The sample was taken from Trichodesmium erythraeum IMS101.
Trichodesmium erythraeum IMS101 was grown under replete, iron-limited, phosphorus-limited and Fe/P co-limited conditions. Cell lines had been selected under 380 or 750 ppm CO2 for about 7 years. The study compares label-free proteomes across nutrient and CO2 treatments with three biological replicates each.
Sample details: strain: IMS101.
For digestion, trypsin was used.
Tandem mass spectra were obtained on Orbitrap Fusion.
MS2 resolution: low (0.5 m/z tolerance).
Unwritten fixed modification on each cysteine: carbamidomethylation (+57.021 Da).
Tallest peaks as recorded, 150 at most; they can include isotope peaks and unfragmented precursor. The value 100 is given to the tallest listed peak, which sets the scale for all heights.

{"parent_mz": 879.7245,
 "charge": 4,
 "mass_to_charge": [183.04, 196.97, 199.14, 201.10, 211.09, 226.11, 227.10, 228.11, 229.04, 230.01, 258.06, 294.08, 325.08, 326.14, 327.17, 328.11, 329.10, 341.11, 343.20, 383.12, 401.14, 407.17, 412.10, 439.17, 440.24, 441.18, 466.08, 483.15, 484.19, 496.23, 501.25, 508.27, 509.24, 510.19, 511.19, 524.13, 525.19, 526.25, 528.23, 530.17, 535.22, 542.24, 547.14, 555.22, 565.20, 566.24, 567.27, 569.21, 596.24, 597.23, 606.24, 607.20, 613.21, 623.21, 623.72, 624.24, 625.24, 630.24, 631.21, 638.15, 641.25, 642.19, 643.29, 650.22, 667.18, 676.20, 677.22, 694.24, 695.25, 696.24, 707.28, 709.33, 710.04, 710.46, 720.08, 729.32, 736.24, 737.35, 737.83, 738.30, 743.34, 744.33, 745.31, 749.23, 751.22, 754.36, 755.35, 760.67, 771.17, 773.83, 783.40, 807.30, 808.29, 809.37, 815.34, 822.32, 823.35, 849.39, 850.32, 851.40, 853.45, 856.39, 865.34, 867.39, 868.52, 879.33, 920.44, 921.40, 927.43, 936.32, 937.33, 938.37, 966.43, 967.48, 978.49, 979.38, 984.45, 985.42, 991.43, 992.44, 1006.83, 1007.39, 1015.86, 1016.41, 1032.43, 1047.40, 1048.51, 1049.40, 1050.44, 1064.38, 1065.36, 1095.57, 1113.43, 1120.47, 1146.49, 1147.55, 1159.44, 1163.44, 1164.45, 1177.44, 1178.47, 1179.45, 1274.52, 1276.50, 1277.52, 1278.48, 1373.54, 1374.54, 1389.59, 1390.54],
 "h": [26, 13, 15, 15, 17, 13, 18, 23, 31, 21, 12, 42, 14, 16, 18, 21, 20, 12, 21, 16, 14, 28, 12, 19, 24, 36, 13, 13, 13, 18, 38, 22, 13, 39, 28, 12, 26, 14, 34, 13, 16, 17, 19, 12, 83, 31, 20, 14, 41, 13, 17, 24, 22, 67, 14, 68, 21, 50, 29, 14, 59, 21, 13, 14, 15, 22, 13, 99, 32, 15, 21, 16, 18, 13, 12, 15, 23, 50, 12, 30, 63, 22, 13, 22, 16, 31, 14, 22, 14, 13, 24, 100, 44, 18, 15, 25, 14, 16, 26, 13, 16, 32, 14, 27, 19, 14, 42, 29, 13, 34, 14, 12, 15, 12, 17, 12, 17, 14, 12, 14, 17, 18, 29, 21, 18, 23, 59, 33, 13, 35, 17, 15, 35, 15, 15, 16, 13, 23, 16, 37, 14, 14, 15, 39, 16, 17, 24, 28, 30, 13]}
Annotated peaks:
- y2 +M[+15.9949]K, 294.08
- y3 +I, 407.17
- y4 +T, 508.27
- y5 +G, 565.20
- y6 +E, 694.24
- y7 +I, 807.30
- y8 +L, 920.44
- y9 +A, 991.43
- y10 +G, 1048.51
- y11 +E, 1177.44
- y12 +V, 1276.50
- y13 +L, 1389.59
- b2 +IS, 201.10
- b5 +INN, 542.24
- b6 +V, 641.25
- b7 +L, 754.36
- b8 +L, 867.39
- b9 +V, 966.43
- b20++, 1064.38
- b21++ +L, 1120.47
- y6-H2O, 676.20
- b2-H2O, 183.04
- b6-H2O, 623.21
- b6-NH3, 624.24
- b7-NH3, 737.35
- b8-H2O, 849.39
- y5 13C, 566.24
- b6-NH3 13C, 625.24
- b6 13C, 642.19
- y6 13C, 695.25
- b7 13C, 755.35
- y7 13C, 808.29
- b8 13C, 868.52
- y8 13C, 921.40
- y10 13C, 1049.40
- y11 13C, 1178.47
- y12 13C, 1277.52
- y13 13C, 1390.54
Peptide: ISINNVLLVQNDGDVHIGQPLVEGALIEGTIM[+15.9949]K
Assignment confidence: secure, 99%
Elemental formula: C154H259N41O50S; Theoretical neutral mass: 3514.8705 Da; Mass error: -0.5 ppm; Backbone bonds with an ion: 18 of 32; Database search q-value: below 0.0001; Precursor neutral mass: 3514.869 Da